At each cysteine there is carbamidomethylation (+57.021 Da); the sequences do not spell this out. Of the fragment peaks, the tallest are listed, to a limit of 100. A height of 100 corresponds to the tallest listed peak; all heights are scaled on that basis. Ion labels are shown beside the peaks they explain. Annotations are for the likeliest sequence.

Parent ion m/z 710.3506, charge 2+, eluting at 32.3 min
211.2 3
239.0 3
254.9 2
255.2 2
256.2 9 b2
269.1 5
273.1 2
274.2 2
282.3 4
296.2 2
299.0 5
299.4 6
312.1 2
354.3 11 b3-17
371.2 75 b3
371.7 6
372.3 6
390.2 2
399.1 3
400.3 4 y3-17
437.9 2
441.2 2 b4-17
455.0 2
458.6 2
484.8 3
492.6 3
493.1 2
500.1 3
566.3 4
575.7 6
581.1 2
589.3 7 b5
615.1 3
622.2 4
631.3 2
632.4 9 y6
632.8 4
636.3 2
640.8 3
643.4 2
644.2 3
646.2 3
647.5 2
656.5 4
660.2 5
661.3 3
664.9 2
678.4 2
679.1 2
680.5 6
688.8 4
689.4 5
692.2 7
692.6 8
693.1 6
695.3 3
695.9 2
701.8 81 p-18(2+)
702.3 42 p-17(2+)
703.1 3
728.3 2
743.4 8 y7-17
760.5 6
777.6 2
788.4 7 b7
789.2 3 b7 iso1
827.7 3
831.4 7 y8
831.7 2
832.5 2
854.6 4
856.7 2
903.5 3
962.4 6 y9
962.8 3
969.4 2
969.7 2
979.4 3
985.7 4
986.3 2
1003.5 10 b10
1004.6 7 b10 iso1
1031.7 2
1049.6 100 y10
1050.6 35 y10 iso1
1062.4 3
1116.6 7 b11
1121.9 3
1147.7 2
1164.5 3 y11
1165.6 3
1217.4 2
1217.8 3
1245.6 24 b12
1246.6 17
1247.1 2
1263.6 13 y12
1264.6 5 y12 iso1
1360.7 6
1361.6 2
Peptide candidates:
  RVDSMAQGGTLER [99%]
Elemental formula: C56H98N20O21S
Theoretical neutral mass: 1418.6936 Da
Error: -4.9 ppm
Bonds covered: 9 of 12
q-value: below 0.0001
Protein match: Uncharacterized protein (AB1Y20_002715, A0AB34JBS3)
Position in protein: 91-103
Organism: Prymnesium parvum
Observed mass: 1418.687 Da

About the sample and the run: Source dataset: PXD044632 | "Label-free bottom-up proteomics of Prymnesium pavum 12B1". The sample was prepared from Prymnesium parvum. Conditions of this sample: strain: 12B1; material: lyophilized cell pellet; extract: tryptic peptides (urea/SDS lysate). Protease for the digest: trypsin. Which instrument and fragmentation? Orbitrap Fusion and CID. Fragment tolerance: 0.5 m/z.